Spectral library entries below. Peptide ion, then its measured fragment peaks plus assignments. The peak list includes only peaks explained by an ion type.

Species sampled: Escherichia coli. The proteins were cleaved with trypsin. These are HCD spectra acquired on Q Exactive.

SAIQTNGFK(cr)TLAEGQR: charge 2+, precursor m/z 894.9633
[101.071:33] = immonium Q
[120.081:15] = immonium F
[131.081:14] = a2
[158.092:9] = y1-NH3
[159.076:30] = b2
[175.119:62] = y1
[212.103:19] = int(QT-H2O)
[230.114:49] = int(QT)
[242.150:54] = int(IQ)
[254.150:8] = b3-H2O
[272.160:43] = b3
[314.170:11] = int(LAE)
[325.188:11] = int(IQT-H2O)
[343.199:8] = int(IQT)
[360.199:89] = y3
[400.219:10] = b4
[471.232:12] = y4-H2O
[483.255:8] = b5-H2O
[489.242:54] = y4
[501.267:9] = b5
[560.279:77] = y5
[673.364:49] = y6
[750.383:16] = y13-H2O^2
[750.881:24] = y13-NH3^2
[774.410:100] = y7
[970.534:71] = y8
[1117.600:32] = y9
[1174.622:80] = y10
[1271.630:11] = y11-NH3
[1288.664:53] = y11
[1289.663:59] = y11 isotope
[1389.716:71] = y12
[1390.708:79] = y12 isotope
[1500.744:13] = y13-NH3
[1517.774:17] = y13
[1518.772:18] = y13 isotope
Confidence: 90%

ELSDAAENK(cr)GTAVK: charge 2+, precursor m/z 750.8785
[102.055:8] = a1
[115.087:7] = int(AA-CO)
[129.103:17] = y1-H2O
[130.087:19] = y1-NH3
[143.081:10] = int(AA)
[147.113:30] = y1
[187.071:9] = int(DA)
[201.087:8] = int(AE)
[203.066:20] = int(SD)
[215.139:100] = a2
[225.123:30] = b2-H2O
[230.114:3] = int(GTA)
[243.134:23] = b2
[246.181:13] = y2
[274.102:22] = int(SDA)
[311.171:8] = int(NK(cr))
[312.154:16] = b3-H2O
[317.218:15] = y3
[337.187:7] = int(K(cr)GT-H2O)
[345.142:7] = int(SDAA)
[355.197:27] = int(K(cr)GT)
[418.265:10] = y4
[427.183:36] = b4-H2O
[475.289:29] = y5
[498.223:16] = b5-H2O
[569.253:4] = b6-H2O
[671.412:14] = y6
[785.454:30] = y7
[896.479:11] = y8-H2O
[914.496:51] = y8
[968.506:3] = y9-NH3
[985.530:55] = y9
[1008.462:6] = b9-H2O
[1056.569:24] = y10
[1171.600:17] = y11
[1258.624:30] = y12
Confidence: 90%

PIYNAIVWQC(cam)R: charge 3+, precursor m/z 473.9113
[101.071:6] = immonium Q
[136.076:23] = immonium Y
[158.093:12] = y1-NH3
[159.092:51] = immonium W
[175.119:48] = y1
[183.149:38] = a2
[211.144:28] = b2
[278.113:19] = int(YN)
[316.635:7] = y4-NH3^2
[318.122:12] = y2-NH3
[325.146:6] = y4^2
[335.149:18] = y2
[349.151:21] = int(YNA)
[374.208:19] = b3
[446.180:16] = y3-NH3
[463.208:45] = y3
[488.251:35] = b4
[531.293:22] = a5
[542.260:11] = b5-NH3
[559.288:75] = b5
[632.261:8] = y4-NH3
[649.288:100] = y4
[654.359:11] = b6-H2O
[672.372:8] = b6
[748.357:80] = y5
Confidence: 99%

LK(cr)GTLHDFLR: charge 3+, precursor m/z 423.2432
[110.072:100] = immonium H
[120.081:39] = immonium F
[158.093:6] = y1-NH3
[159.077:6] = int(GT)
[175.119:56] = y1
[226.155:10] = int(K(cr)G-CO)
[251.150:8] = int(LH)
[253.094:11] = int(HD)
[254.150:24] = int(K(cr)G)
[263.103:5] = int(DF)
[271.176:5] = y2-NH3
[288.203:10] = y2
[293.187:5] = b2-NH3
[310.213:17] = b2
[337.187:12] = int(K(cr)GT-H2O)
[344.182:80] = y5^2
[355.198:21] = int(K(cr)GT)
[367.233:5] = b3
[400.725:19] = y6^2
[435.272:55] = y3
[442.244:6] = y7-H2O^2
[450.272:6] = b4-H2O
[451.248:7] = y7^2
[468.281:7] = b4
[470.754:10] = y8-H2O^2
[479.760:35] = y8^2
[550.299:83] = y4
[568.811:7] = y9-H2O^2
[577.820:38] = y9^2
[687.358:68] = y5
[800.441:19] = y6
[901.488:14] = y7
[958.510:21] = y8
Confidence: 90%

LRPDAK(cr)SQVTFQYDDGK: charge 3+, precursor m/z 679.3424
[101.071:46] = immonium Q
[120.081:100] = immonium F
[127.087:15] = b2-NH3^2
[129.102:43] = y1-H2O
[130.086:17] = y1-NH3
[136.076:29] = immonium Y
[147.113:32] = y1
[175.120:20] = b3-H2O^2
[200.139:13] = int(QV-CO)
[201.124:17] = int(VT)
[204.134:52] = y2
[216.097:34] = int(SQ)
[221.128:32] = int(TF-CO)
[228.135:13] = int(QV)
[249.124:13] = int(TF)
[253.166:41] = b2-NH3
[270.192:31] = b2
[276.134:22] = int(FQ)
[284.124:20] = int(PDA)
[319.161:37] = y3
[375.219:50] = b6^2
[377.181:14] = int(TFQ)
[409.728:19] = b7-H2O^2
[418.736:38] = b7^2
[434.188:35] = y4
[473.759:20] = b8-H2O^2
[482.273:36] = b4
[482.765:17] = b8^2
[532.300:18] = b9^2
[553.312:20] = b5
[597.252:66] = y5
[707.293:13] = y6-H2O
[708.284:36] = y6-NH3
[725.307:35] = y6
[749.432:73] = b6
[818.453:17] = b7-H2O
[836.466:31] = b7
[872.368:56] = y7
[964.521:67] = b8
[973.424:91] = y8
[1035.593:14] = a9
[1063.585:14] = b9
[1072.487:29] = y9
Confidence: 90%